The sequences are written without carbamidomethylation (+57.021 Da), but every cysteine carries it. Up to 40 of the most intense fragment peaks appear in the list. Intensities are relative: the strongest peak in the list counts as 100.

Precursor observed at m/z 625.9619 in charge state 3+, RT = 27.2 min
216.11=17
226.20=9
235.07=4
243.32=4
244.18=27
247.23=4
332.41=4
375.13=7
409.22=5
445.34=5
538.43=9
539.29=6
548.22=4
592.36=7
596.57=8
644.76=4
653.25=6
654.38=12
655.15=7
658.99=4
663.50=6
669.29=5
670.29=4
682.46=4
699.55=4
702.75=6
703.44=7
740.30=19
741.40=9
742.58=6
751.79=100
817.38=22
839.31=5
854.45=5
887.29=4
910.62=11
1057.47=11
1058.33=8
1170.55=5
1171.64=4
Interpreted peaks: 409.22: y3 +AYR | 538.43: y4 +E | 653.25: y5 +D | 740.30: y6 +S | 839.31: y7 +V | 1057.47: y9 +FA | 1170.55: y10 +L | 654.38: y11++ +H | 702.75: y12++ +P | 751.79: y13++ +P | 817.38: y14++ +M | 244.18: b2 +NE | 375.13: b3 +M | 226.20: b2-H2O | 216.11: a2 | 741.40: y6 isotope | 1058.33: y9 isotope | 1171.64: y10 isotope
Best match: NEMPPHLFAVSDEAYR
P(correct): 0.99
Runners-up: none close
Molecular formula: C83H122N22O26S
Theoretical neutral mass: 1874.8621 Da
Explained intensity: 71%
Bond coverage: 11 of 15
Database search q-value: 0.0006
Measured neutral mass: 1874.864 Da
Residues whose order the peaks leave open: N1-E2, F8-A9, A14-R16

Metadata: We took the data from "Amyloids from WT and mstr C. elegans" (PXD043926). Organism of origin: Caenorhabditis elegans. Sample conditions: strain: N2; genotype: wild type; material: whole worms; time: young adult; extract: amyloid enrichment (water-recovered, NaCl-precipitated insoluble fraction). Proteins were proteolysed with trypsin. The measurements used Orbitrap Fusion Lumos as the mass spectrometer and HCD for fragmentation. Fragment m/z values are accurate only to about 0.5.